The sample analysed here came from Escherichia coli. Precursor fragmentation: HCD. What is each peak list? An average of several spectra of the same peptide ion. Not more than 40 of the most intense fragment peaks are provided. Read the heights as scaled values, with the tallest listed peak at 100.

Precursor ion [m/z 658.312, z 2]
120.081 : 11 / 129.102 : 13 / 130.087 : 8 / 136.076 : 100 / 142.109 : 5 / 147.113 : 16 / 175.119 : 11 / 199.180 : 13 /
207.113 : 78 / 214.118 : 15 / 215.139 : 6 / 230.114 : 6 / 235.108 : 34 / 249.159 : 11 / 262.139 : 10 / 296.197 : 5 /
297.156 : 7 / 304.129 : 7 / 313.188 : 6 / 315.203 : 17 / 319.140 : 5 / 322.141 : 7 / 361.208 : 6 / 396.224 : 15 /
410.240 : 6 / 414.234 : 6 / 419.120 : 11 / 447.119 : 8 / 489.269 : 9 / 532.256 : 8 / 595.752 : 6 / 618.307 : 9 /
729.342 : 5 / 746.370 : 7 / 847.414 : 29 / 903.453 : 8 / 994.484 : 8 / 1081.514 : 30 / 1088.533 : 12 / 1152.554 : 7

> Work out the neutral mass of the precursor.
Evaluating 2 × (m/z − 1.00728) gives 1314.609 Da.

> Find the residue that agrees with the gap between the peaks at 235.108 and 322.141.
The two peaks differ by 87.033; this matches serine (S), residue mass 87.032.

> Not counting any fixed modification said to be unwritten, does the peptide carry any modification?
No modification to report.

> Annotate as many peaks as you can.
imm(F) 120.081
y1-H2O 129.102
y1-NH3 130.087
imm(Y) 136.076
y1 147.113
a2 207.113
internal TQ 230.114
b2 235.108
y2 262.139
b3-H2O 304.129
b3 322.141
y3 361.208
y4 489.269
y9-H2O²⁺ 532.256
y5 618.307
y6-NH3 729.342
y6 746.370
y7 847.414
y8 994.484
y9 1081.514
y10 1152.554

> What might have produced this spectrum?
  YASFTQEQVDK (99%)

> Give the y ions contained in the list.
y1, y2, y3, y4, y5, y6, y7, y8, y9 and y10.

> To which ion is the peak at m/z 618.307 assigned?
Ion: y5. m/z: 618.307. Corresponds to the last 5 residues (EQVDK), charge 1+.

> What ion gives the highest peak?
The identity of the m/z 136.076 peak is imm(Y): the immonium ion of tyrosine.